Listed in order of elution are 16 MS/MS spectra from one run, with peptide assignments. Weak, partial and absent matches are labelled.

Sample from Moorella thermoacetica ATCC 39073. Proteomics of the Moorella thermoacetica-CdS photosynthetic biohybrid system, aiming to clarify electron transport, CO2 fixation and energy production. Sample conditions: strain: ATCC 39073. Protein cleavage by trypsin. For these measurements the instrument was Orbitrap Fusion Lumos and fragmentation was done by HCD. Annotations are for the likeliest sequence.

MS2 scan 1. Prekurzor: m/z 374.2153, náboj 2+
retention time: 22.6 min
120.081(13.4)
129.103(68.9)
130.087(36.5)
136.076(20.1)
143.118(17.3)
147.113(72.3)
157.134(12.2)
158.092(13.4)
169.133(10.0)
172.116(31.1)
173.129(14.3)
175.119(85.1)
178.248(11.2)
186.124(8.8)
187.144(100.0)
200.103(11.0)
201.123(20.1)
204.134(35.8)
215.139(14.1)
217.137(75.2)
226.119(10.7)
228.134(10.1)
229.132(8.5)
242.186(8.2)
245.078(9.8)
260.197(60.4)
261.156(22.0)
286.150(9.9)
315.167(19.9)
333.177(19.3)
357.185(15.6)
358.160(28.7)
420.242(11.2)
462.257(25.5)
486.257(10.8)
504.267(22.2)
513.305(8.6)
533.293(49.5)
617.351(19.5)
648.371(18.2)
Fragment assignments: 147.113 is y(1) +K; 204.134 is y(2) +G; 333.177 is y(3) +E; 533.293 is y(5) +SL; 215.139 is b(2) +TL; 129.103 is y(1)-18; 130.087 is y(1)-17; 186.124 is y(2)-18; 315.167 is y(3)-18; 187.144 is a(2)
What it could be:
1. TLSLEGK (0.80)
Measured neutral mass: 746.416 Da

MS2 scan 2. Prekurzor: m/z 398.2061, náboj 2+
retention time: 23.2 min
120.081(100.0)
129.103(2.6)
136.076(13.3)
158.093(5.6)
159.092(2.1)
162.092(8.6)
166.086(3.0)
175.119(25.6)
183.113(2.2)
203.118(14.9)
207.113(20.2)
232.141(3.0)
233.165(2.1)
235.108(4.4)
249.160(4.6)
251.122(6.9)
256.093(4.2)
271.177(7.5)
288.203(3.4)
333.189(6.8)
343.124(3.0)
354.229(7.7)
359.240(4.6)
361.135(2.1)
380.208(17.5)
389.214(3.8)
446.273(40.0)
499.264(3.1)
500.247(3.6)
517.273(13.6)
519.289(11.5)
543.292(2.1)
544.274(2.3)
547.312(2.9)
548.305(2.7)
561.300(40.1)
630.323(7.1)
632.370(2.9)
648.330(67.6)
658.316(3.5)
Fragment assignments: 175.119 is y(1) +R; 288.203 is y(2) +L; 359.240 is y(3) +A; 446.273 is y(4) +S; 561.300 is y(5) +D; 648.330 is y(6) +S; 235.108 is b(2) +FS; 158.093 is y(1)-17; 271.177 is y(2)-17; 543.292 is y(5)-18; 544.274 is y(5)-17; 630.323 is y(6)-18; 207.113 is a(2); 361.135 is int. SDSA; 120.081 is imm(F)
What it could be:
1. FSDSALR (0.90)
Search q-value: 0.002
Measured neutral mass: 794.398 Da
Order not fixed by the main ion series: none

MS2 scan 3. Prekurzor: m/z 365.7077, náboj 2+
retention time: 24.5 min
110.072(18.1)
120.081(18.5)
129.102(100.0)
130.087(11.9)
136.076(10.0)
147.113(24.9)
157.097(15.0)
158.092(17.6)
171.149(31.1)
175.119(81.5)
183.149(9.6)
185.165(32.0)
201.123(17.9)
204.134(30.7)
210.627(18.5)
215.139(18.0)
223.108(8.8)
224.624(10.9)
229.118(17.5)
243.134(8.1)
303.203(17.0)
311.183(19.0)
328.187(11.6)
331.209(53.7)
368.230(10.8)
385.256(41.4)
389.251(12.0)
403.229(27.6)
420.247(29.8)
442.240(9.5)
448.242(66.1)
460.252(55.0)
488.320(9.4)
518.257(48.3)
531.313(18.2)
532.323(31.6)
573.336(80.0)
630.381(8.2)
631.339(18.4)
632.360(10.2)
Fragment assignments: 147.113 is y(1) +K; 303.203 is y(3) +GV; 631.339 is y(6) +EAQ; 229.118 is b(2) +VE; 129.102 is y(1)-18; 130.087 is y(1)-17; 201.123 is a(2)
What it could be:
1. VEAQGVK (0.70)
Measured neutral mass: 729.401 Da
Likely also present: RPGHIFPLR/3 at m/z 364.89, with 175.119 is y(1); 311.183 is b(3); 385.256 is y(3); 448.242 is b(4); 532.323 is y(4)

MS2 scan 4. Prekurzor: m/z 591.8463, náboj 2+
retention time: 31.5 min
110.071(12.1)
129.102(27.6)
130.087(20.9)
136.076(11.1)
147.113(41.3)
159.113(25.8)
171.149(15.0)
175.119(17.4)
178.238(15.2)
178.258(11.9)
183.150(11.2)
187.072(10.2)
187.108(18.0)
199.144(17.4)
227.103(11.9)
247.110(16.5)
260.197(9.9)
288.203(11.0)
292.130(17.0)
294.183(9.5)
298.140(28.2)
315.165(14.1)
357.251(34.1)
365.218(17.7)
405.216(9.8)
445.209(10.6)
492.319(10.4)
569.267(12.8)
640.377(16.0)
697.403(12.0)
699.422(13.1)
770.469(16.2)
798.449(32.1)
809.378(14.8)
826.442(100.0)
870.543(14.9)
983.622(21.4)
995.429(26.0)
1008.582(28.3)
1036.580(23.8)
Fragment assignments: 147.113 is y(1) +K; 260.197 is y(2) +L; 357.251 is y(3) +P; 640.377 is b(6); 697.403 is b(7) +G; 826.442 is b(8) +E; 1036.580 is b(10) +PL; 129.102 is y(1)-18; 130.087 is y(1)-17; 1008.582 is y(10)-18; 405.216 is b(8)-17^2+; 798.449 is a(8)
What it could be:
1. RLGLAEGEPLK (0.95)
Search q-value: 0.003
Measured neutral mass: 1181.678 Da
Order not fixed by the main ion series: R1-E6

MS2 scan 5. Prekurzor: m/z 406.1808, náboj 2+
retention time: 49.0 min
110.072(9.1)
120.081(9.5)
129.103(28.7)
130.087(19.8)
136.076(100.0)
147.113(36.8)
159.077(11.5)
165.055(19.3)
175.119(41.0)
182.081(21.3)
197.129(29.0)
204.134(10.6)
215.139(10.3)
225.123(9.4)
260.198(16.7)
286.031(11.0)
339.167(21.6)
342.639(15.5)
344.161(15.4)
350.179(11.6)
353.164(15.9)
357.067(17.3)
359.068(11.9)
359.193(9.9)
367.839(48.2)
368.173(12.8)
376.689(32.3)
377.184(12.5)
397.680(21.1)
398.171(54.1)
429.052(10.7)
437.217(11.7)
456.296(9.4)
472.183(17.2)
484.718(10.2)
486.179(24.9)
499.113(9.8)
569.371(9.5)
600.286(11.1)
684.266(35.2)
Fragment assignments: nothing assigned
What it could be: unassigned
Measured neutral mass: 810.347 Da

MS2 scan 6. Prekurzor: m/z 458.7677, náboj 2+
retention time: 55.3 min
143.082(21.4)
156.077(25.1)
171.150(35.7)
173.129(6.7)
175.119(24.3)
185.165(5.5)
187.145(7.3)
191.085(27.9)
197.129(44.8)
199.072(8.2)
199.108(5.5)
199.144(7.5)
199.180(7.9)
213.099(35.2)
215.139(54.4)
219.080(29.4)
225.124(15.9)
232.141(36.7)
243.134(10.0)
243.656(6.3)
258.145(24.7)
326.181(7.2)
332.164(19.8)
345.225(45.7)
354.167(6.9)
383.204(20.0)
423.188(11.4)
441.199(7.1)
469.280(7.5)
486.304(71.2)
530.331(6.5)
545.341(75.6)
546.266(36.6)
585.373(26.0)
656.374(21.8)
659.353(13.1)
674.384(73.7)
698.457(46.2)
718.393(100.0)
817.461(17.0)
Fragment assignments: 175.119 is y(1) +R; 486.304 is y(4) +PTL; 243.656 is y(4)^2+; 585.373 is y(5) +V; 698.457 is y(6) +L; 219.080 is b(2) +SM; 332.164 is b(3) +L; 469.280 is y(4)-17; 191.085 is a(2)
What it could be:
1. SMLVPTLR (0.75)
Measured neutral mass: 915.521 Da

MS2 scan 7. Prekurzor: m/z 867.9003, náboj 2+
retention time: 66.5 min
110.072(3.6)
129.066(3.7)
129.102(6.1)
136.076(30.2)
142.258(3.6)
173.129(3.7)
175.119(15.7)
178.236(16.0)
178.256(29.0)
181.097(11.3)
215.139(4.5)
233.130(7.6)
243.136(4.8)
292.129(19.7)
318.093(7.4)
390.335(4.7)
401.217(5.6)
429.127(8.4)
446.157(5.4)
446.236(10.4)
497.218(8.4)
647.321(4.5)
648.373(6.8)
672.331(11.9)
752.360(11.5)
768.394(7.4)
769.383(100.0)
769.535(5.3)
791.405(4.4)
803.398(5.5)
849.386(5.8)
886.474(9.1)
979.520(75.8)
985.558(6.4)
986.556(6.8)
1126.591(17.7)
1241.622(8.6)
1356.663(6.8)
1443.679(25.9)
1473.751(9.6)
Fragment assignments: 175.119 is y(1) +R; 446.236 is y(4) +AAE; 672.331 is y(6) +PE; 769.383 is y(7) +P; 979.520 is y(9) +PI; 1126.591 is y(10) +F; 1241.622 is y(11) +D; 1443.679 is y(13) +SD; 292.129 is b(2) +YQ; 752.360 is y(7)-17; 318.093 is int. SDD; 136.076 is imm(Y)
What it could be:
1. YQSDDFPIPPEAAER (0.99)
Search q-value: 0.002
Measured neutral mass: 1733.786 Da
Order not fixed by the main ion series: Y1-Q2, S3-D4, P7-I8, P10-E11, A12-E14

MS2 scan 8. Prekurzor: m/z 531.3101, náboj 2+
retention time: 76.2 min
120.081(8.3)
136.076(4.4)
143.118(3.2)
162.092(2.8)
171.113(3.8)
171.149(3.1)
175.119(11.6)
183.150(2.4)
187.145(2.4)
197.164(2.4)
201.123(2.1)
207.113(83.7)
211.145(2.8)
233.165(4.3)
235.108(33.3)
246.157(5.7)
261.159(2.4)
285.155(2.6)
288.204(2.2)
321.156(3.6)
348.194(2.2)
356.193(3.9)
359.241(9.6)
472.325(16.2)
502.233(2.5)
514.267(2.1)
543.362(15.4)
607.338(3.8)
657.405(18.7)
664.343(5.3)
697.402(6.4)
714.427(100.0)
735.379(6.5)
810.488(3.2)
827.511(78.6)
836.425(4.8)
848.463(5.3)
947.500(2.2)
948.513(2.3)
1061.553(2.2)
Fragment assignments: 175.119 is y(1) +R; 246.157 is y(2) +A; 359.241 is y(3) +L; 472.325 is y(4) +L; 543.362 is y(5) +A; 657.405 is y(6) +N; 714.427 is y(7) +G; 827.511 is y(8) +L; 235.108 is b(2) +SF; 348.194 is b(3) +L; 697.402 is y(7)-17; 810.488 is y(8)-17; 502.233 is b(5)-17; 207.113 is a(2); 143.118 is int. LG-28; 171.113 is int. LG; 233.165 is int. FL-28; 261.159 is int. FL; 285.155 is int. LGN; 356.193 is int. LGNA; 120.081 is imm(F)
What it could be:
1. SFLGNALLAR (0.90)
Measured neutral mass: 1060.606 Da
Order not fixed by the main ion series: S1-F2

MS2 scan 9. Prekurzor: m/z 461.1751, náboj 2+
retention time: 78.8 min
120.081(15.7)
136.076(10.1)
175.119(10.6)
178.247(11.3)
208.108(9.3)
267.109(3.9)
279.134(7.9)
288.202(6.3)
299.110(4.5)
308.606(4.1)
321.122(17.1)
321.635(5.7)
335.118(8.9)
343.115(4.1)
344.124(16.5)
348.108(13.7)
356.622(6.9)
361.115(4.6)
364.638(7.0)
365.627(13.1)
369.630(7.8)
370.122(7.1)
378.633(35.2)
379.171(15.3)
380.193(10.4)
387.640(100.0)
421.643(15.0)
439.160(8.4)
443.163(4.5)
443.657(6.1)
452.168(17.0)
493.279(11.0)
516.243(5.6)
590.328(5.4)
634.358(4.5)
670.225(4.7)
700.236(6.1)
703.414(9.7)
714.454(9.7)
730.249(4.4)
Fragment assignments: nothing assigned
What it could be: unidentified
Measured neutral mass: 920.336 Da

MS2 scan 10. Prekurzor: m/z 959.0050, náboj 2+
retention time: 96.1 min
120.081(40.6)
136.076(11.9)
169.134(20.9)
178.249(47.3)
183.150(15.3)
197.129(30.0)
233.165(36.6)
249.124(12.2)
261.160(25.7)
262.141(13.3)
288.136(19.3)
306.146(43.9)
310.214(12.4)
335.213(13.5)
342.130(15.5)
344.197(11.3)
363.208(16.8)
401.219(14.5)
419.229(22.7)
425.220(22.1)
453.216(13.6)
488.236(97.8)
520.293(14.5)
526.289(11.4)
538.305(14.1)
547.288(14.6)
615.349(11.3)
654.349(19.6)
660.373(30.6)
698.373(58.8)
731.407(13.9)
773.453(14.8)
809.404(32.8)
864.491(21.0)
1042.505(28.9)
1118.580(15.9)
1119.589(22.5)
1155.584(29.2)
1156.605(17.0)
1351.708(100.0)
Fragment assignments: nothing assigned
What it could be: no confident match
Measured neutral mass: 1915.995 Da

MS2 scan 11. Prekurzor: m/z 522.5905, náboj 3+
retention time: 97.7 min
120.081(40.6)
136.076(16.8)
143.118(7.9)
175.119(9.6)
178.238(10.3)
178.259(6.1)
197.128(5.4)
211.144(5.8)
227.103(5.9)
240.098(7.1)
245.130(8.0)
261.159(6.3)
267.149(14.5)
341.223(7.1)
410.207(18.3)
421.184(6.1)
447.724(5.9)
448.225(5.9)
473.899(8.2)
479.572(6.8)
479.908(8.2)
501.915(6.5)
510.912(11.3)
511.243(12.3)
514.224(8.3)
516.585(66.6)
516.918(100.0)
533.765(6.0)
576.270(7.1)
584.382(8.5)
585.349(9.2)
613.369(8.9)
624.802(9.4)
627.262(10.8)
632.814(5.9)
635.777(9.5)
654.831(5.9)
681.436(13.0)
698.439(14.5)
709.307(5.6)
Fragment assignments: nothing assigned
What it could be: not identified
Measured neutral mass: 1564.750 Da

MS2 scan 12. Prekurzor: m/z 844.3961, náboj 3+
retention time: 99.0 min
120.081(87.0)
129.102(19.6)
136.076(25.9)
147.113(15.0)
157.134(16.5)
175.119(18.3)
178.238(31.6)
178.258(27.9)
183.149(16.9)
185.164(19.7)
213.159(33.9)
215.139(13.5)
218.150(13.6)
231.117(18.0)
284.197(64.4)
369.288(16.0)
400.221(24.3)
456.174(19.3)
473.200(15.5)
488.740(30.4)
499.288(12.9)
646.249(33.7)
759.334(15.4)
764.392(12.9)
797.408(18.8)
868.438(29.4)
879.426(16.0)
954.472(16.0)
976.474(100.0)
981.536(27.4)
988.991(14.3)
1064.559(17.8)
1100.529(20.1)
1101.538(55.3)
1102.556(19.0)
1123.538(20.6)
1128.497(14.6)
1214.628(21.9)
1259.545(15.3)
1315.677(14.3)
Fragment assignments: nothing assigned
What it could be: unidentified
Measured neutral mass: 2530.166 Da

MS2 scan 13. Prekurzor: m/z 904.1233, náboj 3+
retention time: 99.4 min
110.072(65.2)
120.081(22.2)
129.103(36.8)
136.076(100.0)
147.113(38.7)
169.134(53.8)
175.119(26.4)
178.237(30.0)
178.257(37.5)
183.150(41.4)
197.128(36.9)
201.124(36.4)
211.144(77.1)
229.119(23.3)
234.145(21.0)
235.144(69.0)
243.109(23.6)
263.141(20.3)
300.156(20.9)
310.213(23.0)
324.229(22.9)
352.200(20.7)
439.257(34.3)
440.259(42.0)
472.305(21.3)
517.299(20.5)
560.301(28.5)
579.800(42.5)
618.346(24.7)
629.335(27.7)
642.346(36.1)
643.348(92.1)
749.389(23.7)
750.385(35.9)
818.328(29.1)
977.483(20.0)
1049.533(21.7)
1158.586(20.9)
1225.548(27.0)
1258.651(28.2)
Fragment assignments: nothing assigned
What it could be: no confident match
Measured neutral mass: 2709.348 Da

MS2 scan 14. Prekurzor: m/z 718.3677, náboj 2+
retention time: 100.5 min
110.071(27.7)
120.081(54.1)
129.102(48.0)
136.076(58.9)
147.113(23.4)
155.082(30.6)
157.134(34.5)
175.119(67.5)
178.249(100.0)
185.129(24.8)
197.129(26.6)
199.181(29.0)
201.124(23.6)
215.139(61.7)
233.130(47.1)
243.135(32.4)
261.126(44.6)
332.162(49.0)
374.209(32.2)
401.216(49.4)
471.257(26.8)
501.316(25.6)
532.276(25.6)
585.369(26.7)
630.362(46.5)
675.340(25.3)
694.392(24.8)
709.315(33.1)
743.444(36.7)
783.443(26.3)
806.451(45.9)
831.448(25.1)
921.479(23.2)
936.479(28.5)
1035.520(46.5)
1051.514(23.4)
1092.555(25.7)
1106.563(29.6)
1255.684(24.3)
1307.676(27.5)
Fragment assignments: nothing assigned
What it could be: no confident match
Measured neutral mass: 1434.721 Da

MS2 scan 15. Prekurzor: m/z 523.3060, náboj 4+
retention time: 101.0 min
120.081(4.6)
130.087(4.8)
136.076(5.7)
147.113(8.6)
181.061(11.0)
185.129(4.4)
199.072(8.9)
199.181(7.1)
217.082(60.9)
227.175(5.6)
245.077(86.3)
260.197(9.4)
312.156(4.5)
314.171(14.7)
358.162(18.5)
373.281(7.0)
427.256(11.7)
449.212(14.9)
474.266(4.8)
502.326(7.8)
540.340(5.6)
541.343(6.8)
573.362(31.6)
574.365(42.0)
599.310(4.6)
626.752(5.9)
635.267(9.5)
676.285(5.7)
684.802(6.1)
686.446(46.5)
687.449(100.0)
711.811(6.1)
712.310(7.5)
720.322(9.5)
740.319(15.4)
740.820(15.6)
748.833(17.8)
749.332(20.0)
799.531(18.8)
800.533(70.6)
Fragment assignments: nothing assigned
What it could be: no confident match
Measured neutral mass: 2089.195 Da
Part of the spectrum fits: DEILAELLK/2 at m/z 522.30, with 147.113 is y(1); 245.077 is b(2); 260.197 is y(2); 358.162 is b(3); 373.281 is y(3); 502.326 is y(4); 573.362 is y(5); 686.446 is y(6); 799.531 is y(7)

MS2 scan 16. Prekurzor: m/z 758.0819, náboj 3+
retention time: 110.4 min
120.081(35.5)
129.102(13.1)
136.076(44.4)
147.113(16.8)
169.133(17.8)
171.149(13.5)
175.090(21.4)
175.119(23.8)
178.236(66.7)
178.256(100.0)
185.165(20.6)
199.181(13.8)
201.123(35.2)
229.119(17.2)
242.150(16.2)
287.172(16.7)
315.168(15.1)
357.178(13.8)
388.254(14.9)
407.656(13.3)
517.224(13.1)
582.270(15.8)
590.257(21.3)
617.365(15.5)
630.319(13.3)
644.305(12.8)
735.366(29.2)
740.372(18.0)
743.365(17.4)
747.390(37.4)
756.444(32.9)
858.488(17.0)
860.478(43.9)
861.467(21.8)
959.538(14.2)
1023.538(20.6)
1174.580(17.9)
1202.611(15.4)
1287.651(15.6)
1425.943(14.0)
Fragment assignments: nothing assigned
What it could be: no peptide assigned
Measured neutral mass: 2271.224 Da